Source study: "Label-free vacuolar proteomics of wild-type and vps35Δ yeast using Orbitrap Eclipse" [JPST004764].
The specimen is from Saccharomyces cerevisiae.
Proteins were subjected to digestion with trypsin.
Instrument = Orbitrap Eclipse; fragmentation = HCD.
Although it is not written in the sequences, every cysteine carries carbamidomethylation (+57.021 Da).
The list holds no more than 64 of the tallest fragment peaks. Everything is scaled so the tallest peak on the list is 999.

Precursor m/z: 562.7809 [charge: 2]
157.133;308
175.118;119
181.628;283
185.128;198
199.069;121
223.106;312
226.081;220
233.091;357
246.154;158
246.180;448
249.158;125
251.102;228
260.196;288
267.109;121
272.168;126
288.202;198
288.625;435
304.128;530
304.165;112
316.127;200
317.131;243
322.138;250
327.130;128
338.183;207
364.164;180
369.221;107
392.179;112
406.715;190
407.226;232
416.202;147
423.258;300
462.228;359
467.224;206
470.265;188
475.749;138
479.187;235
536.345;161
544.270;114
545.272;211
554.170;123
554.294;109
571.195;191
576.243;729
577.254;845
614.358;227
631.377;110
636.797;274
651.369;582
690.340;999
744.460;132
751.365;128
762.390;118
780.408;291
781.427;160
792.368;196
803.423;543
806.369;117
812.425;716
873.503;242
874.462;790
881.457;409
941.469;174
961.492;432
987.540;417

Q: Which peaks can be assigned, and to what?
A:
- 175.118: y1+
- 246.154: y2+
- 462.228: y4+
- 577.254: y5+
- 690.340: y6+
- 803.423: y7+
- 874.462: y8+
- 961.492: y9+
- 251.102: b2+
- 322.138: b3+
- 233.091: b2-H2O+
- 304.128: b3-H2O+
- 223.106: a2+

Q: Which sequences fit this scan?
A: YSALIDSEAR
Match confidence: 0.99

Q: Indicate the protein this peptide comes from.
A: Regulator of the glycerol channel 1 (RGC1, Q06108), residues 422 to 431; number of other genes with the same peptide: 1.

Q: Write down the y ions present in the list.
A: y1, y2, y4, y5, y6, y7, y8 and y9.